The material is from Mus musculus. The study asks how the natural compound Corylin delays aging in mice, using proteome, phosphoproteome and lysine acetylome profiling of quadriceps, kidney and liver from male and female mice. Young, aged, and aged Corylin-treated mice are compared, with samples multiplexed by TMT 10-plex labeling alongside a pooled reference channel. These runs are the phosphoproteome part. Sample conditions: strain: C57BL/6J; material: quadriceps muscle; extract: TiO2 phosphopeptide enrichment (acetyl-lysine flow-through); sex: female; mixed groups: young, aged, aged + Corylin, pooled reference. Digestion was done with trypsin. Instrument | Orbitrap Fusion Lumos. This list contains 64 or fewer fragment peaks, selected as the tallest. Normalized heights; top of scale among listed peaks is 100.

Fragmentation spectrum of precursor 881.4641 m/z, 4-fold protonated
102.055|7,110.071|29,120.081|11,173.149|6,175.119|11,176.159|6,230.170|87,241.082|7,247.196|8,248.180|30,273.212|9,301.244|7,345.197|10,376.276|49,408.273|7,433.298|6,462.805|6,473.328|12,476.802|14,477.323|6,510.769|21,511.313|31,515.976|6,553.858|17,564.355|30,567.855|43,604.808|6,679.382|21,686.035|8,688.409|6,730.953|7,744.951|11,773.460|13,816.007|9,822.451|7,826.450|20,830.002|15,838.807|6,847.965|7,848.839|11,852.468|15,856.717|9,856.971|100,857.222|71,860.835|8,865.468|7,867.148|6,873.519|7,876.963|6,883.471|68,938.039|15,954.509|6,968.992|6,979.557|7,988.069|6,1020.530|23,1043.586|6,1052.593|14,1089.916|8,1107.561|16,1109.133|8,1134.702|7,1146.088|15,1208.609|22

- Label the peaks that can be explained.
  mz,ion
376.276,y1
477.323,y2
564.355,y3
679.382,y4
826.450,y5
883.471,y6
1020.530,y7
510.769,y7++
1107.561,y8
1208.609,y9
604.808,y9++
968.992,y16++
1146.088,y20++
345.197,b1
408.273,b3++
476.802,b4++
822.451,b11++
865.468,y6-H2O
511.313,b5-H3PO4++
1134.702,b6-H3PO4
567.855,b6-H3PO4++
688.409,b9-H3PO4++
744.951,b10-H3PO4++
773.460,b11-H3PO4++
830.002,b12-H3PO4++
873.519,b13-H3PO4++
938.039,b14-H3PO4++
1052.593,b16-H3PO4++
1109.133,b17-H3PO4++
856.971,prec-H3PO4++++
876.963,prec-H2O++++
102.055,E immonium
110.071,H immonium
120.081,F immonium
230.170,cleaved tag
857.222,prec-H3PO4++++ isotope

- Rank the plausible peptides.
  [TMT6plex]-DLK[TMT6plex]HS[Phospho]LPSGLGLSETQITSHGFDSTK[TMT6plex], 0.99

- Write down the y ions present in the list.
  y1, y2, y3, y4, y5, y6, y7, y8, y9, y16 and y20.